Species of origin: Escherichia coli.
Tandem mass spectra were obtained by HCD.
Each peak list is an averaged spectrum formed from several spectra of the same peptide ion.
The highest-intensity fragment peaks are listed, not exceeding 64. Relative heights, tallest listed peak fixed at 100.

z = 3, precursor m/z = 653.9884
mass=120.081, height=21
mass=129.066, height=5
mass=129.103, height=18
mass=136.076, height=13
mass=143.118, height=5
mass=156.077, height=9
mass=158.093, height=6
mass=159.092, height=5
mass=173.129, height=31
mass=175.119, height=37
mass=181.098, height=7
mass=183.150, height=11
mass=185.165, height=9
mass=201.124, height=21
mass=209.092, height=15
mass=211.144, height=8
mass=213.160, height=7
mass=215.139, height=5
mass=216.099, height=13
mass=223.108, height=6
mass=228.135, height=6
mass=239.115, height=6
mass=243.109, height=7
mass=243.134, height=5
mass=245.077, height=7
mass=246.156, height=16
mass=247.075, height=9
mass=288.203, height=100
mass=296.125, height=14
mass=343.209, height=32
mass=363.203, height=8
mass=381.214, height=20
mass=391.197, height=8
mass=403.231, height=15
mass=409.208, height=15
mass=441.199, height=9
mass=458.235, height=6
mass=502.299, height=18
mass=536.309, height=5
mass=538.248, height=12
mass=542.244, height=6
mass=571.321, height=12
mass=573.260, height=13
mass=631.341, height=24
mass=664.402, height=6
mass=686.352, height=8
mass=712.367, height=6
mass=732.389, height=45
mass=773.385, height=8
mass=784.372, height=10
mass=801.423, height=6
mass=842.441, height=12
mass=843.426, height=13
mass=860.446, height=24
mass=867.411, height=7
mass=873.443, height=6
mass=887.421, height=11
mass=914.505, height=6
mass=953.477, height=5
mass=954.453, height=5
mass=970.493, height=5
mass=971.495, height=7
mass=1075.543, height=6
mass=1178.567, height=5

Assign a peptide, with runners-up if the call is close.
EPSLEDLTSQQTEVDLR
Confidence in the match: firm

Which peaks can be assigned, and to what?
158.093	y1-17
173.129	int SL-28
175.119	y1
201.124	int SL
209.092	b2-18
215.139	int LT
216.099	int SQ
243.134	int LE
245.077	int ED
288.203	y2
296.125	b3-18
403.231	y3
409.208	b4-18
502.299	y4
538.248	b5-18
542.244	int PSLED
631.341	y5
732.389	y6
784.372	b7
842.441	y7-18
843.426	y7-17
860.446	y7
970.493	y8-18
1075.543	y9

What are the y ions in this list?
y1, y2, y3, y4, y5, y6, y7 and y9.